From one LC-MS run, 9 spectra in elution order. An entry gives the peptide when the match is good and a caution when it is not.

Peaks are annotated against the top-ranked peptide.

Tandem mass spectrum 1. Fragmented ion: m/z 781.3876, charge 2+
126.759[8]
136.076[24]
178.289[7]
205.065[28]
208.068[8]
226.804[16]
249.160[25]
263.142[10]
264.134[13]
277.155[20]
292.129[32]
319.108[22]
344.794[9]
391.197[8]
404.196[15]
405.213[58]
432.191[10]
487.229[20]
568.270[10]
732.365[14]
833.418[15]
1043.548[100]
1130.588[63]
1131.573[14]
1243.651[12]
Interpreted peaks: {"y7": 732.365, "y8 +T": 833.418, "y10 +PL": 1043.548, "y11 +S": 1130.588, "y12 +I": 1243.651, "b2 +M(+15.99)G": 205.065, "b3 +N": 319.108, "b4 +I": 432.191, "a4": 404.196}
Sequence: M(+15.99)GNISPLTGSNGEIR
Reliability: 0.90
Cleavages seen: 6 of 14 | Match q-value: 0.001

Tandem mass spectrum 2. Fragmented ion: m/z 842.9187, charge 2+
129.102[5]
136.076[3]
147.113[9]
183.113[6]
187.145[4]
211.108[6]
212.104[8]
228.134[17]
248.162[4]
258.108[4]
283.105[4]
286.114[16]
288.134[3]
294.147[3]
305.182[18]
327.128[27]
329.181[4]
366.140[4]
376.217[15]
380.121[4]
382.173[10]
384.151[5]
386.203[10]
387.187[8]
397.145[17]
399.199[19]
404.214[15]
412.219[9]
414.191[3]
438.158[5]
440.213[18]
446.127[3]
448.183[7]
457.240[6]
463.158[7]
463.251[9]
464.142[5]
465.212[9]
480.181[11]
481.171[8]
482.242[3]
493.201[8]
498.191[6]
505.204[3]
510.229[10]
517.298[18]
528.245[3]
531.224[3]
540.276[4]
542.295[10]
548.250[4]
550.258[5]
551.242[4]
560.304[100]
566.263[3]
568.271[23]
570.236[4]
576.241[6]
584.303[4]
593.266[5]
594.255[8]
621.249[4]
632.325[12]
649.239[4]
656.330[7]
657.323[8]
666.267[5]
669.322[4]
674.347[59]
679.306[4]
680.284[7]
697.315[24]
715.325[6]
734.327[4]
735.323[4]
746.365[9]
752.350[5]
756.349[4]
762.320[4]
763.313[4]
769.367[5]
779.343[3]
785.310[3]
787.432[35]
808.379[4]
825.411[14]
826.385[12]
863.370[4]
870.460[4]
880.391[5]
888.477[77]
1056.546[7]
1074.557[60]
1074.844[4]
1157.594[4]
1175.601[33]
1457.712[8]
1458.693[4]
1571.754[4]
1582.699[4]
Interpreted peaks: {"y1 +K": 147.113, "y2 +T": 248.162, "y3 +G": 305.182, "y4 +A": 376.217, "y5 +S": 463.251, "y6 +P": 560.304, "y7 +N": 674.347, "y8 +I": 787.432, "y9 +T": 888.477, "y10 +W": 1074.557, "y11 +T": 1175.601, "y14 +NGQ(-17.03)": 1457.712, "y15 +N": 1571.754, "b2 +LN": 228.134, "b4 +NG": 399.199, "b5 +Q(-17.03)": 510.229, "y1-H2O": 129.102, "y6-H2O": 542.295, "y7-H2O": 656.330, "y7-NH3": 657.323, "y9-H2O": 870.460, "y10-H2O": 1056.546, "y11-H2O": 1157.594, "b2-NH3": 211.108, "b4-NH3": 382.173, "b5-NH3": 493.201, "b6-H2O": 593.266, "b6-NH3": 594.255, "b7-H2O": 779.343, "b8-H2O": 880.391, "int. NP": 212.104, "int. NGQ(-17.03)": 283.105, "int. NNG": 286.114, "int. TW": 288.134, "int. TIN": 329.181, "int. NGQ(-17.03)T": 384.151, "int. NNGQ(-17.03)": 397.145, "int. INPS": 412.219}
Sequence: LNNGQ(-17.03)TWTINPSAGTK
Reliability: 0.75

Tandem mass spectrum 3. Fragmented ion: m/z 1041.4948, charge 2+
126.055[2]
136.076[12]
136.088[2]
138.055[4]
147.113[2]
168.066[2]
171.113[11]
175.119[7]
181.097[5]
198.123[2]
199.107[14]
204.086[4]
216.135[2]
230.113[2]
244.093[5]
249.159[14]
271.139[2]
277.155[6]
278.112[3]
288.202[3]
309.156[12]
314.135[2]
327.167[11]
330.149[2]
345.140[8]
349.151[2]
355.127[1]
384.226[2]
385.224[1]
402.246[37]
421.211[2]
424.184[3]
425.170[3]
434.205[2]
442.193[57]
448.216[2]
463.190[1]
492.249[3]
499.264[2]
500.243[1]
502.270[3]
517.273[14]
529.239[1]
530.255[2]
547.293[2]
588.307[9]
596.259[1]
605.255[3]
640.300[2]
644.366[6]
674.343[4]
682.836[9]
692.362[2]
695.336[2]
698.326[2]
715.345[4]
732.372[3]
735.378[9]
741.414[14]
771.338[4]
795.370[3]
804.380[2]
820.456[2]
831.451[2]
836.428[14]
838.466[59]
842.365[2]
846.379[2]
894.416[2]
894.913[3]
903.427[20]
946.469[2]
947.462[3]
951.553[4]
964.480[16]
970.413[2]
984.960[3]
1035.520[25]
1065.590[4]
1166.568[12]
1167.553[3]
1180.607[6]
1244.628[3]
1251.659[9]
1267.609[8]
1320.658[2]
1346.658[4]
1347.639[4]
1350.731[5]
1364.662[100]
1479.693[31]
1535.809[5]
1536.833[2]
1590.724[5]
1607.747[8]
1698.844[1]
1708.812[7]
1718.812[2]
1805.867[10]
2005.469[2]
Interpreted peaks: {"y1 +R": 175.119, "y2 +L": 288.202, "y3 +N": 402.246, "y4 +N(+0.98)": 517.273, "y5 +A": 588.307, "y6 +F": 735.378, "y7 +T": 836.428, "y8 +Q": 964.480, "y9 +A": 1035.520, "y10 +M": 1166.568, "y11 +T": 1267.609, "y12 +P": 1364.662, "y12(2+)": 682.836, "y13 +D": 1479.693, "y14 +Q": 1607.747, "y14(2+)": 804.380, "y15 +T": 1708.812, "y16(2+) +P": 903.427, "y17(2+) +Y": 984.960, "b2 +LY": 277.155, "y3-NH3": 385.224, "y4-H2O": 499.264, "y4-NH3": 500.243, "y8-H2O": 946.469, "y8-NH3": 947.462, "y12-H2O": 1346.658, "y14-NH3": 1590.724, "y14-H2O(2+)": 795.370, "y16-H2O(2+)": 894.416, "y16-NH3(2+)": 894.913, "a2": 249.159, "int. PT-CO": 171.113, "int. PT-H2O": 181.097, "int. PT": 199.107, "int. TQ": 230.113, "int. QD": 244.093, "int. PTQ-H2O": 309.156, "int. DPT": 314.135, "int. PTQ": 327.167, "int. PTM": 330.149, "int. TQD": 345.140, "int. PTQD": 442.193, "int. AQTF": 448.216, "immonium Y": 136.076}
Sequence: LYPTQDPTMAQTFAN(+0.98)NLR
Reliability: 0.98
Cleavages seen: 17 of 17 | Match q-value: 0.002

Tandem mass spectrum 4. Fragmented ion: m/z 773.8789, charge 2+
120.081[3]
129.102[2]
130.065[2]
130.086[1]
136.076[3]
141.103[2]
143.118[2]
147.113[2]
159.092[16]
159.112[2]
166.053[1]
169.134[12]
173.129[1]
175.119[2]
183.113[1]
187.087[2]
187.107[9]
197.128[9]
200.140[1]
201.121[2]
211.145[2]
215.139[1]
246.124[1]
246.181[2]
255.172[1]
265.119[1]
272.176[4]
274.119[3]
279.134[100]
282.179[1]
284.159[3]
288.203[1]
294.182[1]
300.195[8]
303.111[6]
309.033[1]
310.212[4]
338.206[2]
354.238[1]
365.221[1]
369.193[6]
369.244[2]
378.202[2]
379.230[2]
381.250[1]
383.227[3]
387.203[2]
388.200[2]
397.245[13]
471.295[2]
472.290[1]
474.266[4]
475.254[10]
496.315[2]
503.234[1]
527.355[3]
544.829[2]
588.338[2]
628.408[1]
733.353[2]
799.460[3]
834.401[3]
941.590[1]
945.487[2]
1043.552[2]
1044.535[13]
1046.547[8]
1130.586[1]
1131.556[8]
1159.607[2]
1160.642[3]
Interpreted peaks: {"y1 +R": 175.119, "y2 +I": 288.203, "y4 +GE": 474.266, "y7 +GSN(+0.98)": 733.353, "y8 +T": 834.401, "y10 +PL": 1044.535, "y11 +S": 1131.556, "b3 +MGN": 303.111, "b5 +IS": 503.234}
Sequence: MGNISPLTGSN(+0.98)GEIR
Reliability: 0.75

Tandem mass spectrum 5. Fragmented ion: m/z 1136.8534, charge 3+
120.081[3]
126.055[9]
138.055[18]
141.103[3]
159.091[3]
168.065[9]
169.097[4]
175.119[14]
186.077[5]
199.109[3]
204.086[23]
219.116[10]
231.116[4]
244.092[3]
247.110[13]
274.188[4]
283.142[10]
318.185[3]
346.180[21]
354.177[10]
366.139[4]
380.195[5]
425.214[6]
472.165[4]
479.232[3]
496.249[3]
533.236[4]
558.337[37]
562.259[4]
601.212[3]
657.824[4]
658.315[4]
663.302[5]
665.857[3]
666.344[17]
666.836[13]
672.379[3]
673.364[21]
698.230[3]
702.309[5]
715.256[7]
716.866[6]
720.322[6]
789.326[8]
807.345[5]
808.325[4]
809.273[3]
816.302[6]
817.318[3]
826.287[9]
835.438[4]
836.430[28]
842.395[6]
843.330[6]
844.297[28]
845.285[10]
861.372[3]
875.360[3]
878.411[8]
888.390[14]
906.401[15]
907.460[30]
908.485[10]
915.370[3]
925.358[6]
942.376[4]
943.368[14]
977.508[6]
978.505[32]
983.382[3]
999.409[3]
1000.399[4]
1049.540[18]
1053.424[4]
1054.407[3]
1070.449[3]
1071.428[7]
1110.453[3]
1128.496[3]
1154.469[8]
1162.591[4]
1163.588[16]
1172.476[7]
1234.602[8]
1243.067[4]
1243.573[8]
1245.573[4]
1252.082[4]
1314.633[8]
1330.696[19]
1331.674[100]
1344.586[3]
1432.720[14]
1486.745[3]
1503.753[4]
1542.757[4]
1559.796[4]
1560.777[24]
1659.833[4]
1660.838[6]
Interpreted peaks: {"y1 +R": 175.119, "y2 +V": 274.188, "y5 +GNL": 558.337, "y6 +N(+0.98)": 673.364, "y7 +Y": 836.430, "y8 +A": 907.460, "y9 +A": 978.505, "y10 +A": 1049.540, "y11 +N": 1163.588, "y12 +A": 1234.602, "y13 +P": 1331.674, "y13(2+)": 666.344, "y14 +T": 1432.720, "y14(2+)": 716.866, "y15 +A": 1503.753, "y16 +G": 1560.777, "y17 +V": 1659.833, "b2 +M(+15.99)V": 247.110, "b3 +V": 346.180, "b5 +SE": 562.259, "b6 +T": 663.302, "b7 +G": 720.322, "b8 +W": 906.401, "y13-NH3": 1314.633, "y13-NH3(2+)": 657.824, "y15-NH3": 1486.745, "y16-H2O": 1542.757, "y25-NH3(2+)": 1243.067, "b7-H2O": 702.309, "b8-H2O": 888.390, "a2": 219.116, "a3": 318.185, "a8": 878.411, "int. PA-CO": 141.103, "int. PA": 169.097, "int. TP": 199.109, "int. EN": 244.092, "int. PAN": 283.142, "int. PANA": 354.177, "int. PANAA": 425.214, "int. PANAAA": 496.249, "immonium W": 159.091, "y25-NH3(2+) 13C": 1243.573, "y17 13C": 1660.838}
Sequence: M(+15.99)VVSETGWPSNGDENEVGATPANAAAYN(+0.98)GNLVR at M+1
Reliability: 0.90
Cleavages seen: 21 of 32

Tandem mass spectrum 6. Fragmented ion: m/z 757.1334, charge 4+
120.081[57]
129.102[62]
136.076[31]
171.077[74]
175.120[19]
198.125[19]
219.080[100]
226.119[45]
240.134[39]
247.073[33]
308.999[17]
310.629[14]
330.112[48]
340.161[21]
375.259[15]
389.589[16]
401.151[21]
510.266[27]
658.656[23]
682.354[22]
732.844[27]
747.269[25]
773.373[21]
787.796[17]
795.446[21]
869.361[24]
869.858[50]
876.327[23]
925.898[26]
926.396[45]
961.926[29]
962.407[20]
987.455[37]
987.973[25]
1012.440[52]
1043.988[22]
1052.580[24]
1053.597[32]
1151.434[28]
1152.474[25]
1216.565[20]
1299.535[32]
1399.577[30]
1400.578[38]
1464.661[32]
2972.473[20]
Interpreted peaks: {"y11": 1216.565, "y13 +TF": 1464.661, "y13(2+)": 732.844, "y18(2+)": 987.455, "y18(3+)": 658.656, "y19(2+) +L": 1043.988, "b10": 1052.580, "y1-H2O": 129.102, "y14-H2O(2+)": 773.373, "b2-H2O": 240.134, "int. PQN": 340.161, "int. PQNAV": 510.266, "immonium F": 120.081}
Sequence: EKPPGM(+15.99)IGILPQNAVTFIDN(+0.98)HDTGSTQK
Reliability: 0.30
Also possible: EKPP(+15.99)GMIGILPQNAVTFIDN(+0.98)HDTGSTQK (prob. 0.15); EKPPGM(+15.99)IGILPQNAVTFIDNHDTGSTQ(+0.98)K (prob. 0.05)

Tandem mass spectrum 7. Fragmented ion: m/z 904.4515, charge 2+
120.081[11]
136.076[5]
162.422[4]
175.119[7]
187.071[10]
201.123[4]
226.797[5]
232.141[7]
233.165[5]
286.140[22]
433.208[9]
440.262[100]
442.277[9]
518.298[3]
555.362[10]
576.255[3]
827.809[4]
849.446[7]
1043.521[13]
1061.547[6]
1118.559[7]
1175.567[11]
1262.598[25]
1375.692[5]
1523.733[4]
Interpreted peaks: {"y1 +R": 175.119, "y2 +G": 232.141, "y4 +PL": 442.277, "y5 +I": 555.362, "y10": 1118.559, "y11 +G": 1175.567, "y12 +S": 1262.598, "y13 +L": 1375.692, "b2 +DA": 187.071, "b3 +V": 286.140, "b4 +F": 433.208, "y9-H2O": 1043.521, "int. LS": 201.123, "immonium F": 120.081, "immonium Y": 136.076}
Sequence: DAVFLSGGP(+15.99)DYDIPLGR
Reliability: 0.25

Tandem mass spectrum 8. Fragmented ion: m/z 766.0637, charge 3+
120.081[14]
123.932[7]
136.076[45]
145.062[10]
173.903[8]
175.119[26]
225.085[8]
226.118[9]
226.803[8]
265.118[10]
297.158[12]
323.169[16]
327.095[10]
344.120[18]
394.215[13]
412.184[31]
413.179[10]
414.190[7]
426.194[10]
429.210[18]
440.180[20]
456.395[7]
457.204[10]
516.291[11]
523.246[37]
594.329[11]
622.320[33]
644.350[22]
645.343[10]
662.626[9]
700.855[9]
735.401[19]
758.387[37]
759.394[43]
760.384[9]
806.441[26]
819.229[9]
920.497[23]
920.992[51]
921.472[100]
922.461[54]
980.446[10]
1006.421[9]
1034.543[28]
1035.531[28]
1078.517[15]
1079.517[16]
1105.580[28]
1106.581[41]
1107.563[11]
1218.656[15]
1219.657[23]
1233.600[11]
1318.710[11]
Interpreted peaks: {"y1 +R": 175.119, "y4 +NNI": 516.291, "y5 +Q": 644.350, "y6 +N": 758.387, "y8 +LY": 1034.543, "y9 +A": 1105.580, "y10 +I": 1218.656, "y13(2+) +AEV": 759.394, "y16(2+) +PPQ": 920.497, "b4": 344.120, "b5 +L": 457.204, "b11": 1078.517, "b4-NH3": 327.095, "b5-NH3": 440.180, "a5": 429.210, "precursor-NH3(3+)": 760.384, "int. PQA": 297.158, "int. PPQAEV": 622.320, "immonium Y": 136.076, "b11 13C": 1079.517}
Sequence: NGN(+0.98)GLPPQAEVIALYNQNNIR
Reliability: 0.50
Also possible: N(+0.98)GNGLPPQAEVIALYNQNNIR (prob. 0.45)

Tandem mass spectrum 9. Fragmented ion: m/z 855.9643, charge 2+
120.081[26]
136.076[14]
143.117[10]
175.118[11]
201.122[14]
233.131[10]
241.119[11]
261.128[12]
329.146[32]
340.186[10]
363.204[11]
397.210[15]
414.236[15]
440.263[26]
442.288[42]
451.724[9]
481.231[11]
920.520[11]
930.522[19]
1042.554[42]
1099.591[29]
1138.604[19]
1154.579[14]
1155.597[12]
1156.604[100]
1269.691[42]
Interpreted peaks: {"y1 +R": 175.118, "y9": 1042.554, "y10 +G": 1099.591, "y11 +G": 1156.604, "y12 +L": 1269.691, "b4": 329.146, "y11-H2O": 1138.604, "int. TV": 201.122}
Sequence: DGVGLLGGPTW(+15.99)TVPLGR
Reliability: 0.30
Also possible: DGVGLLGGPTWTVP(+15.99)LGR (prob. 0.05)

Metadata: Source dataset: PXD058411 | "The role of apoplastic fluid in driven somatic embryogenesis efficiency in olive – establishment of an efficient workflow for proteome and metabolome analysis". The analysed material came from Olea europaea subsp. europaea. The study develops a workflow to analyse proteins and metabolites secreted by olive embryogenic cultures into their liquid conditioned medium, to explore factors affecting somatic embryogenesis competence. Secreted proteins were concentrated by lyophilization, precipitated, and identified by LC-MS/MS, while metabolites were profiled by NMR against fresh control medium. The protein sample was treated with trypsin for digestion. The mass spectrometer used for acquisition was Orbitrap Exploris 240.